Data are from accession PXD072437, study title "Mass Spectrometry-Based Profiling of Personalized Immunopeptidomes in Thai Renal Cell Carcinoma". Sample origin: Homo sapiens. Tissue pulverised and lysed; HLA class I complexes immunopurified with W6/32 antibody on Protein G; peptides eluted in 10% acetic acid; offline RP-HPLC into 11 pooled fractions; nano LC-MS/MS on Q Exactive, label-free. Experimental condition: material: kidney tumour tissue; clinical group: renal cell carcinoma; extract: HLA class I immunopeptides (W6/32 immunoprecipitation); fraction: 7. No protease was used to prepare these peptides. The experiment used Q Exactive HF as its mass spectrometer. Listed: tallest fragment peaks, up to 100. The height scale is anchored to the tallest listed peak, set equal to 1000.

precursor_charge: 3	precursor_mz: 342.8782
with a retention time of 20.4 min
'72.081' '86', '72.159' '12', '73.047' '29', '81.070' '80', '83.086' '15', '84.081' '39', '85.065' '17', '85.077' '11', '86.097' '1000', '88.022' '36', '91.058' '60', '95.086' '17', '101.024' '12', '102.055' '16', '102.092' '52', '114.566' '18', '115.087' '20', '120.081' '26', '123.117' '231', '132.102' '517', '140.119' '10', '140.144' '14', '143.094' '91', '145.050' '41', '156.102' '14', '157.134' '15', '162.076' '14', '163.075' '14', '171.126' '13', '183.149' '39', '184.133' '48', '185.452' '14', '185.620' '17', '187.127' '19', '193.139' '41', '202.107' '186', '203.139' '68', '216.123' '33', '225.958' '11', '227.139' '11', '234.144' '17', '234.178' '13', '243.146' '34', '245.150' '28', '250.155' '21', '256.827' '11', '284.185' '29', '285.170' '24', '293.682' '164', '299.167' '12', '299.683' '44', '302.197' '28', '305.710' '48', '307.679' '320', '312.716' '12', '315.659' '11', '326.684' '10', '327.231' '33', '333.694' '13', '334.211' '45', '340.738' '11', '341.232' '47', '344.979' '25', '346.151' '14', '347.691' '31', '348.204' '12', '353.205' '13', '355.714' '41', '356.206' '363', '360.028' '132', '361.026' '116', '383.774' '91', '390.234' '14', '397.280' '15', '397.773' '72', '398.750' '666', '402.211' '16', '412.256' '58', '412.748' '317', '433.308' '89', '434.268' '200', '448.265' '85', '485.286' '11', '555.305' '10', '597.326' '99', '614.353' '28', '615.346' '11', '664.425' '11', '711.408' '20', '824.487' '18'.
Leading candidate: RRGPFPLAL [0.55]; alternatively RGRPFPLAL [0.40]
More than one peptide fits the precursor and some of the fragments.
Measured neutral mass: 1025.613 Da
Assigned peaks (best match):
- imm(L/I), 86.097
- y(1), 132.102
- b(6)++, 356.206
- b(5)++, 307.679
- b(7)++, 412.748
- b(5)-NH3, 597.326
- b(8)++, 448.265
- y(2), 203.139
- b(6)-NH3++, 347.691
- b(5), 614.353
- imm(F), 120.081
- b(6), 711.408
- b(7), 824.487
- b(3)++, 185.620
- b(4)++, 234.144
- b(3)-NH3, 353.205
- b(5)-NH3++, 299.167